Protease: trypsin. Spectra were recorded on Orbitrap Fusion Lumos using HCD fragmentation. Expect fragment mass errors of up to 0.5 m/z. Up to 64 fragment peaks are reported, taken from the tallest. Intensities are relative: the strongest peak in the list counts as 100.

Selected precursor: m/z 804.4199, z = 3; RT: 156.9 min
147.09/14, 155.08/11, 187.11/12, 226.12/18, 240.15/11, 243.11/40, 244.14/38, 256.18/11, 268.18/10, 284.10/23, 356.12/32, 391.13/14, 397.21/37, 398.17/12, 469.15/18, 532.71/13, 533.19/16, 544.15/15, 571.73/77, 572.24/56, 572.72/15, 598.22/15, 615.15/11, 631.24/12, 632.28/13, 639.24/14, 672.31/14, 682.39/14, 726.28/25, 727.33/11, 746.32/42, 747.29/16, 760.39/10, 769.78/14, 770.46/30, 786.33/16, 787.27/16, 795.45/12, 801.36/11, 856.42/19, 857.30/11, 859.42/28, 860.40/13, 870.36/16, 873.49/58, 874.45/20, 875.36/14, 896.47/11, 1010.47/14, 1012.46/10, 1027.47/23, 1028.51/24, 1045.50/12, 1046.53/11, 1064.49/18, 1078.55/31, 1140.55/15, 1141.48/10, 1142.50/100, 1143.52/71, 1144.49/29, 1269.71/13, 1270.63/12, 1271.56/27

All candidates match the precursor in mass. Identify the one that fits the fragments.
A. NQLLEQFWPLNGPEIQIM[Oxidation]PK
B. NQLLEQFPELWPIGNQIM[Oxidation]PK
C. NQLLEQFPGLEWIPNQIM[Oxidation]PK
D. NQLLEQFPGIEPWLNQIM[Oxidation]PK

D. Tally of matched b and y ions: 16 for A, 13 for B, 19 for C and 21 for D.

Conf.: 99%
Matched peaks:
147.09 → y1+
244.14 → y2+
391.13 → y3+
632.28 → y5+
746.32 → y6+
859.42 → y7+
1045.50 → y8+
1142.50 → y9+
571.73 → y9++
1271.56 → y10+
769.78 → y13++
1028.51 → y17++
243.11 → b2+
356.12 → b3+
469.15 → b4+
598.22 → b5+
726.28 → b6+
873.49 → b7+
1027.47 → b9+
1140.55 → b10+
1269.71 → b11+
1010.47 → b9-NH3+
226.12 → y2-H2O+ or b2-NH3+
727.33 → b6+ M+1
747.29 → y6+ M+1
860.40 → y7+ M+1
874.45 → b7+ M+1
1141.48 → b10+ M+1
1143.52 → y9+ M+1
1270.63 → b11+ M+1